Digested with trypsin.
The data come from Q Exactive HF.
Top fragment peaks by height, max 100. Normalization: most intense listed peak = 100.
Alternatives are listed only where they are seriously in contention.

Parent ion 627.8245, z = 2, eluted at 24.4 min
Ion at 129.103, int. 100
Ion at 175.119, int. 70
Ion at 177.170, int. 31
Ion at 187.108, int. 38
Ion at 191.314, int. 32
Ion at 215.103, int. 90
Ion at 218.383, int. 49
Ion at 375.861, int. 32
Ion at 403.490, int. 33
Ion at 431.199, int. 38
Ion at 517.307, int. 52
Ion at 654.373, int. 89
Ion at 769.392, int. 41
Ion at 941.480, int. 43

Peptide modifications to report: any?
Nope.

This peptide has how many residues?
Residue count: 12.

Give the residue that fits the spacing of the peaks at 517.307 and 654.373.
The gap comes to 137.066. The residue that fits is histidine (H), residue mass 137.059.

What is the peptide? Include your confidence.
VDVTADHATVAR
Certainty: 0.99

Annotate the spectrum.
175.119 [y1 +R] | 517.307 [y5] | 654.373 [y6 +H] | 769.392 [y7 +D] | 941.480 [y9 +TA] | 215.103 [b2 +VD] | 187.108 [a2]

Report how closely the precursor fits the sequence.
Calc. m/z 627.8255, error -1.6 ppm.

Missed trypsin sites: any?
Zero.

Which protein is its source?
Probable beta-glucosidase L (IFM60648_08031, A0ABQ1AVP4, Aspergillus lentulus), residues 338 to 349; it is shared, with other genes numbering 2.

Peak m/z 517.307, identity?
At m/z 517.307: y5, corresponding to the last 5 residues (ATVAR), charge 1+.